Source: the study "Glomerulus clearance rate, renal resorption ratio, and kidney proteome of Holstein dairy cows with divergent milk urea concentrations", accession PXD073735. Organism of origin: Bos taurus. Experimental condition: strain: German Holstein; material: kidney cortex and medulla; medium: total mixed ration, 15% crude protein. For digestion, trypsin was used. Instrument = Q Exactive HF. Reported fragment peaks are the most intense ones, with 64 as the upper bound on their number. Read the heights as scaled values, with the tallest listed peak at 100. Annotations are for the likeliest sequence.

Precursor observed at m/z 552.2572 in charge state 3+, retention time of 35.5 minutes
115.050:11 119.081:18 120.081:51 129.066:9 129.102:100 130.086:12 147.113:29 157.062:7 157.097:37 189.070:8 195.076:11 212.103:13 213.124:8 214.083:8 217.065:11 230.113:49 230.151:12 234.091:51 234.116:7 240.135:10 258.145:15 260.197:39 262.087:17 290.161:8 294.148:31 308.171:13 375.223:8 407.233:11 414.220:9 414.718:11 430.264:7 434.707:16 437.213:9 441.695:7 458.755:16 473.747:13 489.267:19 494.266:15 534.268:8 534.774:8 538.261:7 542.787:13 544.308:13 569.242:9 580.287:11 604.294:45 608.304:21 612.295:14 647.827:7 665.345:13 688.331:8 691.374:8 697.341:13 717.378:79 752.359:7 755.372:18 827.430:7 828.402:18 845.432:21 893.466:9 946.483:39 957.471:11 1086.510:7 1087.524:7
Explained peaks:
  147.113 y1
  294.148 y2
  407.233 y3
  494.266 y4
  608.304 y5
  755.372 y6
  957.471 y8
  1086.510 y9
  612.295 y10^2+
  697.341 y12^2+
  262.087 b2
  569.242 b5
  129.102 y1-H2O
  130.086 y1-NH3
  230.151 y2-CH4SO
  430.264 y4-CH4SO
  544.308 y5-CH4SO
  691.374 y6-CH4SO
  893.466 y8-CH4SO
  580.287 y10-CH4SO^2+
  665.345 y12-CH4SO^2+
  688.331 y12-H2O^2+
  441.695 b8-H2O^2+
  234.091 a2
  308.171 int(GIH)
  437.213 int(GIHE)
  120.081 imm. F
Proposed sequence: SC[+71.0371]GIHETTFNSIM[+15.9949]K
Match probability: 0.99
Mods: propionamide on C2 and oxidation on M13
Calculated mass: 1653.7491 Da
Precursor mass error: +0.4 ppm
Bonds covered: 10 of 13
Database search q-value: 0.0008